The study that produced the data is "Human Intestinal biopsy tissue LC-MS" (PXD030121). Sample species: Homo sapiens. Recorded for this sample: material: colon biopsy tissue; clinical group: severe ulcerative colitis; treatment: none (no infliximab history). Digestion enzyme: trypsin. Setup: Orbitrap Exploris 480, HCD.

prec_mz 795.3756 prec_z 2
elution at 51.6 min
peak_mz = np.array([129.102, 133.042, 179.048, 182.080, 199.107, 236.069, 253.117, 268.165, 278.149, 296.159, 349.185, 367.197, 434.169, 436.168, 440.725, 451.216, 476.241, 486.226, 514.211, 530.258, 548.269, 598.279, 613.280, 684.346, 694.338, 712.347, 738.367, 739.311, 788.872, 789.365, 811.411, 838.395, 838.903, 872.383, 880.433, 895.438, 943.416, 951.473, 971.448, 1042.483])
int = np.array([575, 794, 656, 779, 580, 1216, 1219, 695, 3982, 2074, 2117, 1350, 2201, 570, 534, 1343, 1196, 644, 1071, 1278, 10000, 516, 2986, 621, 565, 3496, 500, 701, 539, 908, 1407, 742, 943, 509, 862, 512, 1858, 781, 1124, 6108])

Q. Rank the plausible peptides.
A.
1. VPADTEVVC(+57.02)APPTAY (99%)

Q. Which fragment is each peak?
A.
548.269,y5
1042.483,b10
278.149,int(PPT-H2O)
712.347,b7
613.280,b6
296.159,int(PPT)
811.411,b8
367.197,int(APPT)
451.216,y4
530.258,y5-H2O
253.117,y2
971.448,b9
514.211,int(PADTE)
133.042,imm C(cam)
182.080,y1
268.165,b3
199.107,int(PT)
694.338,b7-H2O